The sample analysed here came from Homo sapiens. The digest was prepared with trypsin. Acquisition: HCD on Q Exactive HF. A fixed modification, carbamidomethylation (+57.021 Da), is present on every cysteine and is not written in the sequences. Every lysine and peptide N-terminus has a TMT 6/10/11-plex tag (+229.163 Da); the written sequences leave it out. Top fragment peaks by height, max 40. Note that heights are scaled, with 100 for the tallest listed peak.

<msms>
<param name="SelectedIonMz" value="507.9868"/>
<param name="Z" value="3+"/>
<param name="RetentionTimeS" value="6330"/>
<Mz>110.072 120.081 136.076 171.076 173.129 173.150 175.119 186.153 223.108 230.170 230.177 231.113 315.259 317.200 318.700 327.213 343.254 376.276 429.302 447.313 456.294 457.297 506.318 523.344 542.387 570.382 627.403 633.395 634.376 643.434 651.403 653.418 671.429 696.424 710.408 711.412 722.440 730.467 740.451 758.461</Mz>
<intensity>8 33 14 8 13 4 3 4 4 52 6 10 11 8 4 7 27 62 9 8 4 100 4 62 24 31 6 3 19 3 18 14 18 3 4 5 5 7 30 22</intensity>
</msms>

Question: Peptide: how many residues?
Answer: It contains 9 residues.

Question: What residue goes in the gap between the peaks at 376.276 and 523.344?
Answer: The interval measures 147.068 and matches phenylalanine (F), residue mass 147.068.

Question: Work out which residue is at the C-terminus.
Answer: That is lysine (K).

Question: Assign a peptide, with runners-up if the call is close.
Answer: {"LNITSLQFK": "99%"}

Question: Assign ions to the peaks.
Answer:
imm. F 120.081
whole tag 230.170
a1 315.259
b1 343.254
y1 376.276
a2 429.302
b2 457.297
y2-17 506.318
y2 523.344
a3 542.387
b3 570.382
y3-18 633.395
y3-17 634.376
a4 643.434
y3 651.403
b4-18 653.418
b4 671.429
a5 730.467
b5-18 740.451
b5 758.461

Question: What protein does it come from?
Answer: DNA-directed RNA polymerase I subunit RPA43 (POLR1F, Q3B726), residues 198 to 206.